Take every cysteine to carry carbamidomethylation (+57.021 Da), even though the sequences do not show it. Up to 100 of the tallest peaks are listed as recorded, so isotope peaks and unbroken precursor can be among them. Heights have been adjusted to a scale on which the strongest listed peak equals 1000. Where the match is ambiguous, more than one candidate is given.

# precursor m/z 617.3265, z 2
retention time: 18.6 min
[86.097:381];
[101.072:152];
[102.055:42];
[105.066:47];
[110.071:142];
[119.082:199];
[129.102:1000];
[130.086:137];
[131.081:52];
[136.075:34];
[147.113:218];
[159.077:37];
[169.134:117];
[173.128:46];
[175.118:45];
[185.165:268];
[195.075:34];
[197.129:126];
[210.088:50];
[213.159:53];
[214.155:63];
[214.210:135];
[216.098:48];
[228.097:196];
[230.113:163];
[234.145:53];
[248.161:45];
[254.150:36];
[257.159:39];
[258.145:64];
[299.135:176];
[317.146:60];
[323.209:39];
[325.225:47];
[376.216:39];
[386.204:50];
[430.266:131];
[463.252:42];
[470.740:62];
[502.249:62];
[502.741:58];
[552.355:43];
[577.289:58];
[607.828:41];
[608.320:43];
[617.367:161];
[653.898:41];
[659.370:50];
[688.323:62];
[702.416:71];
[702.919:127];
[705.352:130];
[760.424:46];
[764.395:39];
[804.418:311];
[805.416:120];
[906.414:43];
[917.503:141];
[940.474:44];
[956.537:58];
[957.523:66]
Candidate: ASSAIVQNSTQK (99%)
Modifications: none | Molecular formula: C50H88N16O20 | Calculated mass: 1232.6361 Da | Error: +1.9 ppm | Intensity explained: 53% | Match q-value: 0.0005 | Precursor neutral mass: 1232.638 Da | Order not fixed by the main ion series: A1-S2, S3-A4, T10-Q11
Explained peaks:
m/z 86.097: immonium L/I
m/z 101.072: immonium Q
m/z 129.102: y1-H2O
m/z 130.086: y1-NH3
m/z 131.081: a2
m/z 147.113: y1
m/z 159.077: b2
m/z 228.097: b3-H2O
m/z 257.159: y2-H2O
m/z 258.145: y2-NH3
m/z 299.135: b4-H2O
m/z 317.146: b4
m/z 376.216: y3
m/z 463.252: y4
m/z 577.289: y5
m/z 608.320: precursor-H2O(2+)
m/z 688.323: y6-NH3
m/z 705.352: y6
m/z 804.418: y7
m/z 805.416: y7 M+1
m/z 917.503: y8

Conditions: The biological material was derived from Dreissena polymorpha. Proteins were cut into peptides with trypsin. The mass spectrometer was Q Exactive.